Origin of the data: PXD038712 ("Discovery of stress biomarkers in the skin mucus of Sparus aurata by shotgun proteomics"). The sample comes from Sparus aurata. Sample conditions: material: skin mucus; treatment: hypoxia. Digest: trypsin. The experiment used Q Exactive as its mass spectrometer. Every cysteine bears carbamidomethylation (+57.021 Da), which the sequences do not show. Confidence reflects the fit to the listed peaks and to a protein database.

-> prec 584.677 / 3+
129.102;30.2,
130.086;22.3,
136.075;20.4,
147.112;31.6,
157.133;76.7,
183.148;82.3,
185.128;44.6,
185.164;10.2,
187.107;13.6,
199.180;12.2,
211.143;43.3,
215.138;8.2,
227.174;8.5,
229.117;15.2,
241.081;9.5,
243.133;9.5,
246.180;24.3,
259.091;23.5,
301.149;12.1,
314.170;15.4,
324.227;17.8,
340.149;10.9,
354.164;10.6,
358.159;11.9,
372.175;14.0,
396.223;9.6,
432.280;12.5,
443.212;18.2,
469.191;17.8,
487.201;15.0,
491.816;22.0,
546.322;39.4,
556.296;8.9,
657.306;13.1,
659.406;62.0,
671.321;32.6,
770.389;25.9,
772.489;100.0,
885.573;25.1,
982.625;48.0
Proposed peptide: ALEELDVPILLNSVVK, 99%
Elemental formula: C80H138N18O25
Share of listed intensity explained: 93%
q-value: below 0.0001
Residues whose order the peaks leave open: A1-L2, S13-V14
Annotated peaks: y(1)-H2O = 129.102; y(1)-NH3 = 130.086; y(1) = 147.112; a(2) = 157.133; int. PI-CO = 183.148; b(2) = 185.128; int. SV = 187.107; int. IL-CO = 199.180; int. PI = 211.143; int. LE-CO = 215.138; int. IL = 227.174; int. LD = 229.117; int. EE-H2O = 241.081; int. LE = 243.133; y(2) = 246.180; int. EE = 259.091; int. NSV = 301.149; b(3) = 314.170; int. PIL = 324.227; int. ELD-H2O = 340.149; int. LEE-H2O = 354.164; int. ELD = 358.159; int. LEE = 372.175; y(4) = 432.280; b(4) = 443.212; int. EELD = 487.201; y(9)++ = 491.816; y(5) = 546.322; b(5) = 556.296; y(6) = 659.406; b(6) = 671.321; b(7) = 770.389; y(7) = 772.489; y(8) = 885.573; y(9) = 982.625